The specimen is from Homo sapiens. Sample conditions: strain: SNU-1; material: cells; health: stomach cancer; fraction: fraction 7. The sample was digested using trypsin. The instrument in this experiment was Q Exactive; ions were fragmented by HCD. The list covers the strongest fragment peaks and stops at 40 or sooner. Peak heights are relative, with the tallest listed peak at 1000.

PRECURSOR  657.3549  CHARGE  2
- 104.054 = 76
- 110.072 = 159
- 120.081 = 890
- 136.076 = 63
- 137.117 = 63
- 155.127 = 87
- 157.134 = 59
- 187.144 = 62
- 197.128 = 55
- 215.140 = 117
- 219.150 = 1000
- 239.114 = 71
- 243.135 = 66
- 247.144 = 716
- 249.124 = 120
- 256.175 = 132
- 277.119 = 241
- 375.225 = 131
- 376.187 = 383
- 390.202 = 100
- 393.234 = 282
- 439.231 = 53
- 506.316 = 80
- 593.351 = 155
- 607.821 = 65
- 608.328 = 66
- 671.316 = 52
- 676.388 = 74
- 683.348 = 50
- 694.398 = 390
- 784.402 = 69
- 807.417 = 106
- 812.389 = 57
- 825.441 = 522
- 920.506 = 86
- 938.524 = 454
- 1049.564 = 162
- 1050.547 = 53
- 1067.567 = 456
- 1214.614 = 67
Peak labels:
* 155.127 = y_1+
* 256.175 = y_2+
* 393.234 = y_3+
* 506.316 = y_4+
* 593.351 = y_5+
* 694.398 = y_6+
* 825.441 = y_7+
* 938.524 = y_8+
* 1067.567 = y_9+
* 607.821 = y_10++
* 247.144 = b_2+
* 376.187 = b_3+
* 137.117 = y_1-H2O+
* 375.225 = y_3-H2O+
* 676.388 = y_6-H2O+
* 920.506 = y_8-H2O+
* 1049.564 = y_9-H2O+
* 1050.547 = y_9-NH3+
* 219.150 = a_2+
* 215.140 = int(EL-CO)
* 239.114 = int(HT)
* 243.135 = int(EL)
* 249.124 = int(FE-CO)
* 277.119 = int(FE)
* 390.202 = int(FEL)
* 439.231 = int(TSLH)
* 104.054 = imm(M)
* 110.072 = imm(H)
* 120.081 = imm(F)
* 608.328 = y_10++ 13C
Proposed peptides:
- VFELMTSLHTK[Label:13C(6)15N(2)] (prob. 99%)
PTMs: a heavy SILAC label on K11; Error: +0.9 ppm; Explained intensity: 92%; Cleavages seen: 10 of 10; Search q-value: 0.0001; Source protein: Proteasome activator complex subunit 1 (PSME1, Q06323); Position in protein: 156-166; Organism: Homo sapiens; Observed mass: 1312.695 Da